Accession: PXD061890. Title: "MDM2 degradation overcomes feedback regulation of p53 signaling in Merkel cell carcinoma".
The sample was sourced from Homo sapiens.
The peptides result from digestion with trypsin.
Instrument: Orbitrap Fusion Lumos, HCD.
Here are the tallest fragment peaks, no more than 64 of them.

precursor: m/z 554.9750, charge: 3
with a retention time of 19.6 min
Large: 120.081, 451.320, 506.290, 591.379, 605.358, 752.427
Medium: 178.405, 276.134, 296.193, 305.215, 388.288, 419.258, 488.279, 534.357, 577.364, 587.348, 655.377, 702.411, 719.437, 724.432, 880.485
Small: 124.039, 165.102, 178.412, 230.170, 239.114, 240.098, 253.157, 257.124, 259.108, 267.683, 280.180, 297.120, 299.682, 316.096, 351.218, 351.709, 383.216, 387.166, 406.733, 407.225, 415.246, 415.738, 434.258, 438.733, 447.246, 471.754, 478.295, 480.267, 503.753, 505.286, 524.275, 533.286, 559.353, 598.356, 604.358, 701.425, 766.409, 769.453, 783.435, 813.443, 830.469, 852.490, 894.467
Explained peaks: 605.358 b3, 506.290 b2, 120.081 imm(F), 451.320 y1, 752.427 b4, 591.379 y3-CH4SO, 655.377 y3, 577.364 a3, 276.134 internal FQ, 419.258 b1, 587.348 b3-H2O, 488.279 b2-H2O, 880.485 b5, 534.357 y2-CH4SO, 719.437 y4-CH4SO, 724.432 a4, 305.215 whole tag, 267.683 y2-CH4SO 2+, 598.356 y2, 783.435 y4, 478.295 a2, 766.409 y4-NH3, 852.490 a5, 299.682 y2 2+, 257.124 internal QQ, 894.467 y5-NH3
Assignment: [TMTpro]-NSVFQQGM[Oxidation]K[TMTpro] [0.99]
PTMs: a TMTpro tag on the N-terminus, oxidation on M8 and a TMTpro tag on K9 | Share of listed intensity explained: 75% | Backbone bonds with an ion: 8 of 8 | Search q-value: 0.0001